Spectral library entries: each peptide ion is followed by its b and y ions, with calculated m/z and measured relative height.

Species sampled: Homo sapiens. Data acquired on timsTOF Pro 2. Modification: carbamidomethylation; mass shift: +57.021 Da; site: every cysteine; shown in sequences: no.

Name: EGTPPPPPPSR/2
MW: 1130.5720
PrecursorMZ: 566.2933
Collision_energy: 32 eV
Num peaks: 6
553.309 100 y5
650.362 75 y6
747.415 61 y7
773.383 55 b8
844.468 79 y8
1002.537 85 y10

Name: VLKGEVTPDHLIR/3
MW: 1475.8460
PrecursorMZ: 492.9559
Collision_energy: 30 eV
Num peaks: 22
288.203 19 y2
375.716 49 y6²⁺
401.287 52 y3
426.240 69 y7²⁺
470.261 11 b9²⁺
475.775 40 y8²⁺
527.319 21 b5
538.346 51 y4
568.807 33 y10²⁺
595.332 18 b11²⁺
626.387 34 b6
632.854 59 y11²⁺
653.373 30 y5
689.396 24 y12²⁺
727.435 11 b7
750.426 100 y6
824.488 15 b8
851.473 45 y7
939.515 23 b9
950.542 33 y8
1079.584 22 y9
1136.606 50 y10

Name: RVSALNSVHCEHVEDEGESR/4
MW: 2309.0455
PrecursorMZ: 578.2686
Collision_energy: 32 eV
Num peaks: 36
262.151 60 y2
321.190 47 b6²⁺
343.209 29 b3
346.646 33 y6²⁺
391.194 14 y3
414.240 35 b8²⁺
414.246 59 b4
448.215 53 y4
460.701 32 y8²⁺
482.770 39 b9²⁺
527.330 74 b5
529.231 29 y9²⁺
562.785 7 b10²⁺
577.258 50 y5
627.306 23 b11²⁺
641.373 86 b6
673.768 39 y11²⁺
692.285 37 y6
695.836 72 b12²⁺
728.405 45 b7
742.297 87 y12²⁺
745.370 31 b13²⁺
791.831 34 y13²⁺
809.891 19 b14²⁺
821.327 100 y7
827.473 49 b8
835.347 11 y14²⁺
867.405 26 b15²⁺
892.369 2 y15²⁺
920.396 27 y8
960.437 29 b17²⁺
964.532 14 b9
1057.454 19 y9
1186.497 19 y10
1253.606 11 b11
1582.655 7 y13

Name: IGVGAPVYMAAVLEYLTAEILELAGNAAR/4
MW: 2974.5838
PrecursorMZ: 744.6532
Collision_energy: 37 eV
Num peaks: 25
171.113 7 b2
246.156 7 y2
270.181 4 b3
280.151 4 y6²⁺
317.193 6 y3
327.203 3 b4
336.693 1 y7²⁺
431.236 19 y4
457.756 1 y9²⁺
488.258 95 y5
495.293 2 b6
559.295 100 y6
578.820 4 y11²⁺
672.379 64 y7
757.424 5 b8
801.421 57 y8
867.457 3 y16²⁺
914.505 50 y9
959.502 6 b10
973.533 8 y18²⁺
1027.589 10 y10
1044.570 3 y20²⁺
1156.632 17 y11
1191.622 2 y22²⁺
1227.669 3 y12

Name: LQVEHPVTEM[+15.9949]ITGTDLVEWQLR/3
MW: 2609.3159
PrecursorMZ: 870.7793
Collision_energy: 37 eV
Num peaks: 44
242.150 15 b2
288.203 40 y2
341.218 13 b3
416.262 45 y3
470.261 22 b4
472.272 18 y7²⁺
517.269 26 b9²⁺
580.309 15 y9²⁺
590.787 42 b10²⁺
602.341 41 y4
607.320 38 b5
608.820 22 y10²⁺
647.329 22 b11²⁺
659.344 23 y11²⁺
697.853 52 b12²⁺
704.373 9 b6
715.886 21 y12²⁺
726.364 54 b13²⁺
731.383 99 y5
776.887 22 b14²⁺
789.403 16 y13²⁺
803.441 46 b7
830.452 100 y6
834.401 30 b15²⁺
890.943 23 b16²⁺
904.448 10 y15²⁺
904.489 27 b8
940.477 17 b17²⁺
943.536 34 y7
1004.998 17 b18²⁺
1033.531 14 b9
1058.563 62 y8
1098.038 24 b19²⁺
1159.611 9 y9
1162.067 8 b20²⁺
1180.567 21 b10
1185.094 18 y20²⁺
1216.632 22 y10
1218.609 4 b21²⁺
1249.123 1 y21²⁺
1293.651 10 b11
1317.680 15 y11
1394.698 10 b12
1430.764 8 y12

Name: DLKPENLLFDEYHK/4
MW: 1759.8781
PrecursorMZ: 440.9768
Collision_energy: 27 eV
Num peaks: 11
284.172 57 y2
346.156 100 y5²⁺
419.690 85 y6²⁺
447.235 53 y3
454.266 31 b4
576.278 45 y4
654.317 57 y10²⁺
691.305 50 y5
697.352 63 b6
838.373 28 y6
951.457 55 y7

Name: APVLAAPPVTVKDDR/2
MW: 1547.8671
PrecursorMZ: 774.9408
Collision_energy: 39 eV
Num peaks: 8
381.250 56 b4
452.287 28 b5
523.324 100 b6
929.505 14 y8
1026.558 41 y9
1097.595 34 y10
1168.632 45 y11
1281.716 39 y12

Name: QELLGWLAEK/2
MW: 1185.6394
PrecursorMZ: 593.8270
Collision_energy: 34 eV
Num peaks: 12
258.108 42 b2
276.155 15 y2
347.193 21 y3
371.193 14 b3
460.277 7 y4
484.277 12 b4
646.356 16 y5
703.377 100 y6
816.461 21 y7
929.545 26 y8
1040.541 15 b9
1058.588 6 y9

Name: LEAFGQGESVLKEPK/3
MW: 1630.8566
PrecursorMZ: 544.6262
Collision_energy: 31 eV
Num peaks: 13
244.166 76 y2
518.261 78 b5
557.809 71 y10²⁺
586.320 85 y11²⁺
614.387 58 y5
659.854 35 y12²⁺
695.372 52 y13²⁺
713.456 57 y6
759.894 62 y14²⁺
800.488 100 y7
832.384 5 b8
986.552 29 y9
1171.632 35 y11

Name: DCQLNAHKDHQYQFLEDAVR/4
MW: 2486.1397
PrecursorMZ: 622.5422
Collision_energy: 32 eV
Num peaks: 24
274.187 14 y2
276.065 32 b2
345.224 28 y3
404.123 24 b3
460.251 27 y4
484.224 27 b8²⁺
517.208 4 b4
589.294 100 y5
610.267 24 b10²⁺
674.297 22 b11²⁺
702.378 35 y6
703.347 19 y11²⁺
755.828 25 b12²⁺
760.860 18 y12²⁺
819.858 27 b13²⁺
839.346 25 b7
849.446 13 y7
893.392 23 b14²⁺
893.437 20 y14²⁺
949.934 17 b15²⁺
977.505 20 y8
985.977 16 y16²⁺
1140.568 11 y9
1405.686 8 y11

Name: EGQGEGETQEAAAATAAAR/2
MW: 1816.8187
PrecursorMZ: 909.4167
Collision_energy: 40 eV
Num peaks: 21
315.130 45 b3
317.193 82 y3
489.278 52 y5
501.194 73 b5
558.215 86 b6
560.315 73 y6
631.352 61 y7
687.258 87 b7
702.389 45 y8
773.426 70 y9
788.306 64 b8
902.469 68 y10
916.364 41 b9
1030.528 75 y11
1045.407 100 b10
1116.444 23 b11
1131.575 27 y12
1187.481 44 b12
1258.518 46 b13
1317.639 56 y14
1329.555 32 b14

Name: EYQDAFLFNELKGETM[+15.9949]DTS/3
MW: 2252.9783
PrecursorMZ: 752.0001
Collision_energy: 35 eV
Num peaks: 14
421.172 35 b3
469.160 97 y4
536.199 69 b4
570.208 58 y5
607.236 53 b5
749.864 100 b12²⁺
754.304 67 b6
756.272 53 y7
867.388 49 b7
981.443 72 y17²⁺
997.451 38 y9
1014.457 42 b8
1024.451 73 b17²⁺
1257.542 41 b10

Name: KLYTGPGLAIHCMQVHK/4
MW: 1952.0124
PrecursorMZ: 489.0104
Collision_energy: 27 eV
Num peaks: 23
242.186 52 b2
284.172 62 y2
383.240 56 y3
405.250 40 b3
470.218 87 y7²⁺
506.297 35 b4
526.760 50 y8²⁺
562.279 100 y9²⁺
563.319 58 b5
576.332 34 b11²⁺
618.821 65 y10²⁺
642.339 39 y5
647.331 92 y11²⁺
656.348 47 b12²⁺
695.858 58 y12²⁺
717.393 78 b7
724.368 58 y13²⁺
774.892 65 y14²⁺
802.370 40 y6
830.477 50 b8
939.429 43 y7
1052.513 28 y8
1123.550 34 y9